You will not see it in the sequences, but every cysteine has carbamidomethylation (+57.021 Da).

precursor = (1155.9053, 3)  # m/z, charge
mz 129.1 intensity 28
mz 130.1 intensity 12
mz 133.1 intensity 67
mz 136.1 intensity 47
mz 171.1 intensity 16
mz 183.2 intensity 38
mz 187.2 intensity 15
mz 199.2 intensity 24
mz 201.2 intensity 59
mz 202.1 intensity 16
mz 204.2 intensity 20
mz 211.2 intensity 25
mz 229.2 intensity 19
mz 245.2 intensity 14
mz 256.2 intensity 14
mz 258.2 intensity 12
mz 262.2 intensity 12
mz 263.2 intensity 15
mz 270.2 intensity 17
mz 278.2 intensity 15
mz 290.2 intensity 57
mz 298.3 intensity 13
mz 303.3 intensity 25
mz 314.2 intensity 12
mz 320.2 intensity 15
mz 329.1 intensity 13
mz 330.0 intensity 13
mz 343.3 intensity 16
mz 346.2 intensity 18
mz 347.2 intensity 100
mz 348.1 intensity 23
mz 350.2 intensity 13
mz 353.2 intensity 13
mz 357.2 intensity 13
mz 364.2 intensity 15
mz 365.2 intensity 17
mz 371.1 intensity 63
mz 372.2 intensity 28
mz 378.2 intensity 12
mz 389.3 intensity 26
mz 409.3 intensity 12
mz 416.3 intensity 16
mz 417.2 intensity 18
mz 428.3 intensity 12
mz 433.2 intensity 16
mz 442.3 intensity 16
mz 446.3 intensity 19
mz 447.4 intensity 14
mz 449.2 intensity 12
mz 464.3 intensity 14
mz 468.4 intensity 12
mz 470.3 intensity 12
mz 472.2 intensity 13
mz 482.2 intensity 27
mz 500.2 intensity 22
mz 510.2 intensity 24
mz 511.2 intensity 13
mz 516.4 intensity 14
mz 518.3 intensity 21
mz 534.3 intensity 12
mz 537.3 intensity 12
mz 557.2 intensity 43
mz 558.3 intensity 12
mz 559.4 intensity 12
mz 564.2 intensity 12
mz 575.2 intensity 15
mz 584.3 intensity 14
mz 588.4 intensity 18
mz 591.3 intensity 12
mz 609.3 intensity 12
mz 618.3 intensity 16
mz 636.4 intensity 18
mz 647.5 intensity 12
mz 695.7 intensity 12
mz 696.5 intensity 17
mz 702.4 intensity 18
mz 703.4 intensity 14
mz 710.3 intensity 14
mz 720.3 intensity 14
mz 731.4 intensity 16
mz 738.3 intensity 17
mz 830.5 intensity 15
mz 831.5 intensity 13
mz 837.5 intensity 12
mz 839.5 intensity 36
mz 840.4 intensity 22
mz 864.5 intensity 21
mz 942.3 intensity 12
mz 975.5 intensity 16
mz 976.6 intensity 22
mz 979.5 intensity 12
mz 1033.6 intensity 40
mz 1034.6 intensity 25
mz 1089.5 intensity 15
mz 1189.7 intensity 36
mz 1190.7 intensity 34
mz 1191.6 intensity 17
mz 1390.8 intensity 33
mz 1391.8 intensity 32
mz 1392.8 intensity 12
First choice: EVCEGYVYNSIGIVTYLNPFIGHHNGDIVGK with an M+1 precursor, 0.75; else EVCEGYVYNSIGIVTYLN(deam)PFIGHHNGDIVGK, 0.10
The 1 Da shift has two readings: isotope or deamidation.
From protein: Aspartate ammonia-lyase (aspA, Q8XDS0) | Neutral mass: 3464.694 Da (M+1 peak)
Fragment assignments for the leading candidate: y1-H2O (129.1); Y immonium (136.1); y2-NH3 (187.2); a2 (201.2); y2 (204.2); b2-H2O (211.2); b2 (229.2); y3 (303.3); b3-H2O (371.1); b3 (389.3); y4 (416.3); b4-H2O (500.2); b4 (518.3); b5-H2O (557.2); b5-H2O 13C (558.3); y6 (588.4); y7 (702.4); b6-H2O (720.3); b6 (738.3); b7 (837.5); y8 (839.5); y8 13C (840.4); y9 (976.6); y10 (1033.6); y10 13C (1034.6); y13 (1390.8); y13 13C (1391.8)

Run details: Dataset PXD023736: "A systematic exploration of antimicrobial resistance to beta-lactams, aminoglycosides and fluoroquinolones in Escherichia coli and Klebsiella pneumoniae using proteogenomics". Source organism: Escherichia coli. Sample details: material: cell pellet; medium: Mueller-Hinton II broth; time: overnight culture. enzyme=trypsin. Instrument: Orbitrap Fusion Lumos, HCD. Fragments were measured at unit resolution, so match them within 0.5 m/z.